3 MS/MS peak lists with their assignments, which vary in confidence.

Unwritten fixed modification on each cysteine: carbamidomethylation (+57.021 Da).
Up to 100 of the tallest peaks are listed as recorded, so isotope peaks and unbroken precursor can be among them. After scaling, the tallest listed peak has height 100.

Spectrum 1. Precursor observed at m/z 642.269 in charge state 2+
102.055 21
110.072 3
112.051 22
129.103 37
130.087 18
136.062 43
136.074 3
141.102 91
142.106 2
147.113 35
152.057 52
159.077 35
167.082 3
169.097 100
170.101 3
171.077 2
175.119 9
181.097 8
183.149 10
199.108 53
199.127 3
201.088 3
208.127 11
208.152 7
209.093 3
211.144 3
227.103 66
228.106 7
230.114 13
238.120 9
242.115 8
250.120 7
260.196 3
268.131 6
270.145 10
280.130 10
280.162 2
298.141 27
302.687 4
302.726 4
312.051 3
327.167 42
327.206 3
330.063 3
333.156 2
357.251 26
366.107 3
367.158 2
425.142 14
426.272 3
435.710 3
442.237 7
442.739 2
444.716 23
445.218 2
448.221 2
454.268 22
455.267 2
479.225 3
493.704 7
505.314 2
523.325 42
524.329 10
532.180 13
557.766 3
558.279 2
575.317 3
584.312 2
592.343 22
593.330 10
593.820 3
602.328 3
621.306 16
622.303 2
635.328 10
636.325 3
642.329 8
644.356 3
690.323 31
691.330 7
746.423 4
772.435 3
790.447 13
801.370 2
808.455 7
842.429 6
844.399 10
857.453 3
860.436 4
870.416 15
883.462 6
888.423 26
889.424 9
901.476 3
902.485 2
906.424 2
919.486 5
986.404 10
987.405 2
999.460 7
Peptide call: APEPTS[Phospho]PS[Phospho]PIK [80%]; or APEPT[Phospho]SPS[Phospho]PIK [20%]
Peaks accounted for for the first candidate:
y1: 147.113
y2: 260.196
y3: 357.251
y5: 621.306
y8: 986.404
y8²⁺: 493.704
b2: 169.097
b3: 298.141
y1-H2O: 129.103
y1-NH3: 130.087
y4-H3PO4: 426.272
y5-H3PO4: 523.325
y6-H3PO4: 690.323
y8-H3PO4: 888.423
y8-H3PO4²⁺: 444.716
y10-H3PO4²⁺: 557.766
b3-H2O: 280.130
a2: 141.102
a3: 270.145
int. PTS[Phospho]: 366.107
imm(E): 102.055
a2 iso1: 142.106
b2 iso1: 170.101
y8-H3PO4²⁺ iso1: 445.218
y5-H3PO4 iso1: 524.329
y5 iso1: 622.303
y6-H3PO4 iso1: 691.330
y8-H3PO4 iso1: 889.424
y8 iso1: 987.405

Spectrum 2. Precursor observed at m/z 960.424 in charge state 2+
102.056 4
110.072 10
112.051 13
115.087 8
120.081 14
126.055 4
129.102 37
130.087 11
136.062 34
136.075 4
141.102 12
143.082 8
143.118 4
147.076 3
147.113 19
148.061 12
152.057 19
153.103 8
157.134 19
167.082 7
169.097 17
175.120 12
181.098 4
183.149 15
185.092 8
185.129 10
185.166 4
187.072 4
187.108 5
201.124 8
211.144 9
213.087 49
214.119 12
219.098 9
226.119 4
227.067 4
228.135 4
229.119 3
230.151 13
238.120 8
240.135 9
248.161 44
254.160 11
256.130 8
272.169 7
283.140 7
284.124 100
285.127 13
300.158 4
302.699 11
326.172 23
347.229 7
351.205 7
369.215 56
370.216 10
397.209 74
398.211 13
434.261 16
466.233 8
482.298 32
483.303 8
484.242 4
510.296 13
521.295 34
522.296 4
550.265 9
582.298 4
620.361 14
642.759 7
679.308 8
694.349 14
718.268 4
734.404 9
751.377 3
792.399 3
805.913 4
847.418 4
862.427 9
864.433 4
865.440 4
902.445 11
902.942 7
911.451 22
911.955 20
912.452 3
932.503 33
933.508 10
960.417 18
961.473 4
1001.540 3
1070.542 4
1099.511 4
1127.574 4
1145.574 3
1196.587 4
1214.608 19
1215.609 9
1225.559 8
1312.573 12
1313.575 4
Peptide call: IPDAIS[Phospho]GSS[Phospho]PTNVSSVTK [95%]
Molecular formula: C74H128N20O35P2
Explained intensity: 53%
Residues the ladder does not order: I1-P2, S6-S8, P10-T11
Peaks accounted for:
y1: 147.113
y2: 248.161
y3: 347.229
y4: 434.261
y5: 521.295
y6: 620.361
y7: 734.404
y9: 932.503
y10: 1099.511
b2: 211.144
b3: 326.172
b4: 397.209
b5: 510.296
y1-H2O: 129.102
y1-NH3: 130.087
y2-H2O: 230.151
y10-H3PO4: 1001.540
y12-H3PO4: 1145.574
y12-H2O: 1225.559
y13-H3PO4: 1312.573
a2: 183.149
a4: 369.215
a5: 482.298
prec²⁺: 960.417
int. PDA: 284.124
int. DAI: 300.158
int. PDA iso1: 285.127
a4 iso1: 370.216
b4 iso1: 398.211
a5 iso1: 483.303
y5 iso1: 522.296
y9 iso1: 933.508
y13-H3PO4 iso1: 1313.575

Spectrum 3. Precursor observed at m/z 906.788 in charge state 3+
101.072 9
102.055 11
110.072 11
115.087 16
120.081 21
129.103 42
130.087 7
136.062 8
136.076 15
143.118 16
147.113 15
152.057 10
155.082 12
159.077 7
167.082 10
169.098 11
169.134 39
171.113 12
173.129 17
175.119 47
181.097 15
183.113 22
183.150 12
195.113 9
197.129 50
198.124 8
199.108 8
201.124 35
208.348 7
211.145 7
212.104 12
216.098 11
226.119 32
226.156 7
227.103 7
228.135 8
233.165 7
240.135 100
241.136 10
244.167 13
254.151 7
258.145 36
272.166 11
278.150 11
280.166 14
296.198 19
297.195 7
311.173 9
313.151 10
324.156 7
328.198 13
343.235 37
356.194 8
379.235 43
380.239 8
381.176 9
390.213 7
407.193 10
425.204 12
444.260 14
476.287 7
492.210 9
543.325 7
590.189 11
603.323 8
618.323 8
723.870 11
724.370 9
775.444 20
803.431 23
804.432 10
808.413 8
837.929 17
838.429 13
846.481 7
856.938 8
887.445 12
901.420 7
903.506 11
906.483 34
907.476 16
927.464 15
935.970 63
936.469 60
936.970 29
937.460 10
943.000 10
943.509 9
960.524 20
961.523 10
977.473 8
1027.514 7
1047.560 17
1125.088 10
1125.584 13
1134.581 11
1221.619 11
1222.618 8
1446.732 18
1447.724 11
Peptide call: unidentified

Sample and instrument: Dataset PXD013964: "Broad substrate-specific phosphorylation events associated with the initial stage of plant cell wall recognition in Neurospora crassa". organism=Neurospora crassa. Tandem mass spectra were obtained on Q Exactive.